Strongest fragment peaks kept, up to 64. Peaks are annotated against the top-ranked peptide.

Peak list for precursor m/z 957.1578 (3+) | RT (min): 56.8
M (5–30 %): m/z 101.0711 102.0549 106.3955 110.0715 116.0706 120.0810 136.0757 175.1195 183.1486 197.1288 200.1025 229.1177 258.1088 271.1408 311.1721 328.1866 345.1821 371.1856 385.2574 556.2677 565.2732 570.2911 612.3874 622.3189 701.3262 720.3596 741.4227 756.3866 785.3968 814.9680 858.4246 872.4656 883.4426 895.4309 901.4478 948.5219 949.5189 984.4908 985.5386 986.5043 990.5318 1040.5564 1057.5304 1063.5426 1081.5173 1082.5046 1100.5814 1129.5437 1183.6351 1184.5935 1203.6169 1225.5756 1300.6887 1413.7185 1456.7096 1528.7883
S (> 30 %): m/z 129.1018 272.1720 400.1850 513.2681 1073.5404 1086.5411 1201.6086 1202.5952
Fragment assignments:
116.0706,y1 +P
272.1720,y2 +R
385.2574,y3 +I
612.3874,y5 +NL
741.4227,y6 +E
872.4656,y7 +M
986.5043,y8 +N
1073.5404,y9 +S
1201.6086,y10 +Q
1300.6887,y11 +V
1528.7883,y13 +DL
271.1408,b3 +AAQ
400.1850,b4 +E
513.2681,b5 +L
570.2911,b6 +G
701.3262,b7 +M
901.4478,b9 +TV
1129.5437,b11 +NN
1456.7096,b14 +LVD
1184.5935,y10-NH3
756.3866,y13-NH3 2+
883.4426,b9-H2O
1225.5756,b12-NH3
200.1025,AQ internal
229.1177,DL internal
258.1088,QE internal
328.1866,LVD internal
101.0711,Q immonium
102.0549,E immonium
Top candidate: AAQELGMTVNNLVDLVQSNMENLIRP (prob. 0.99)
Mods: none
Precursor error: +1.5 ppm
Protein: TatD-related deoxyribonuclease (Amuc_1277, B2URL7)
Location: 198-223
Protein's organism: Akkermansia muciniphila
Stretches of unproven order: A1-Q3, T8-V9, L12-V13, N22-L23

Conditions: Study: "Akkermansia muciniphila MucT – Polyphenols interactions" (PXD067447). The sample originates from Akkermansia muciniphila ATCC BAA-835. Cell pellets lysed by sonication in Tris buffer, proteins reduced, alkylated and trypsin digested; peptides analysed by nanoLC-MS/MS on an nLC1000 with an Orbitrap Exploris 480. Sample details: strain: MucT (ATCC BAA-835); material: cells; medium: basal medium; treatment: vehicle control; time: 21 h. Digestion was done with trypsin. Fragmentation was carried out by HCD, with Orbitrap Exploris 480 as the instrument.